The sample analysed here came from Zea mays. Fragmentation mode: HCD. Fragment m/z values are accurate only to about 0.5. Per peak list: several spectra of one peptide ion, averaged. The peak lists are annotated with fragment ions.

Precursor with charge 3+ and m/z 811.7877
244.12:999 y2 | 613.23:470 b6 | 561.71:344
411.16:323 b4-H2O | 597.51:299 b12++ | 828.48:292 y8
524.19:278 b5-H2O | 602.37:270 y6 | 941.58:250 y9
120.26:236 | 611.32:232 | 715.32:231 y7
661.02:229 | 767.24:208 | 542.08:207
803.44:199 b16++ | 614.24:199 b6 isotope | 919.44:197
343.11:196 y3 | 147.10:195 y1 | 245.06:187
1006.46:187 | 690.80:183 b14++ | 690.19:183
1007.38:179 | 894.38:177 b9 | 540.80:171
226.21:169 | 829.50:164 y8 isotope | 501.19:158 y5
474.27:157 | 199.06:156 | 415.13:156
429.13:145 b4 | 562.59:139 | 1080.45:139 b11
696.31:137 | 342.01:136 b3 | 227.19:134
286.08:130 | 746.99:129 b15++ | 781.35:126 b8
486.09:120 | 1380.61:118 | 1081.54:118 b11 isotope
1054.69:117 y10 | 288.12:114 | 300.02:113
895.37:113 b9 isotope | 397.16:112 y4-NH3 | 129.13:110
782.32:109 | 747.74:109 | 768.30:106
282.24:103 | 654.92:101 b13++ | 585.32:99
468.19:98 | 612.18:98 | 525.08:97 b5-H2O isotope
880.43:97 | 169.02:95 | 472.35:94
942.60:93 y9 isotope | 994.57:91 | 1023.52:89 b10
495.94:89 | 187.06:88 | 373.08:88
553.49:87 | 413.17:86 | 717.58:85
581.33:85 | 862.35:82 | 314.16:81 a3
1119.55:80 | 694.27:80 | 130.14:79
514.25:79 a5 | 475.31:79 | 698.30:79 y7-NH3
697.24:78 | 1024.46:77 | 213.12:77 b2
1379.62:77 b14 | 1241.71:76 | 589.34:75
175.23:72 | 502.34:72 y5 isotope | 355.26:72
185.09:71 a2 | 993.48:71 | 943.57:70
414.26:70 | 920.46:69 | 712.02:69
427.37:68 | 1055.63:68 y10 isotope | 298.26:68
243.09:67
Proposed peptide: DPESIAPAIEGIDALIILTSAVPK (almost certain)
Mods: none; Molecular formula: C110H185N25O36; Theoretical neutral mass: 2432.3414 Da; Matched intensity: 49%; Backbone bonds with an ion: 19 of 23